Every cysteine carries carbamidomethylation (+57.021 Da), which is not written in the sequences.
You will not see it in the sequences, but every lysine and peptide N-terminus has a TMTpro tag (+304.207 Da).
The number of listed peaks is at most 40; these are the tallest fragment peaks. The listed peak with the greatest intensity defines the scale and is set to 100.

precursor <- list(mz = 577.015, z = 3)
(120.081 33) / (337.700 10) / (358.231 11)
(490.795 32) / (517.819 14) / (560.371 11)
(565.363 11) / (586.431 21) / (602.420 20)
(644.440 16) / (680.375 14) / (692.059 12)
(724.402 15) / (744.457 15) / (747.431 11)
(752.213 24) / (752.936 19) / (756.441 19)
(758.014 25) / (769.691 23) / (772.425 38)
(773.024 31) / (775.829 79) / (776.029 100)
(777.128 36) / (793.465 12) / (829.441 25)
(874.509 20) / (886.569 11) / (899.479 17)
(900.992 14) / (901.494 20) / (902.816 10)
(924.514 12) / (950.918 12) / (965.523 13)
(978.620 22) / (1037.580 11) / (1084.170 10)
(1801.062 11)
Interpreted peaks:
* 120.081 = immonium F
* 565.363 = y2
* 602.420 = b3
* 886.569 = b6
Top hit: ILAIGNFMNK
Assignment confidence: about even, 45%
Other candidates: anything else (about even, 55%)
Precursor neutral mass: 1728.023 Da

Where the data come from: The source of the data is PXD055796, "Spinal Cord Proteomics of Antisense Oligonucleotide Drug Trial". Origin (species): Homo sapiens. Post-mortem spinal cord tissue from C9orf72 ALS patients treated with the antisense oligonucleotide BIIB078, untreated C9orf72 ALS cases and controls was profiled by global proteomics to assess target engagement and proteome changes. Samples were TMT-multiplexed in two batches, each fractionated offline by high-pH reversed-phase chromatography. Sample conditions: run type: fraction series; material: spinal cord tissue; extract: high-pH reversed-phase peptide fraction; fraction: 58. The enzyme used for digestion was trypsin. Data were collected with HCD fragmentation on Orbitrap Astral.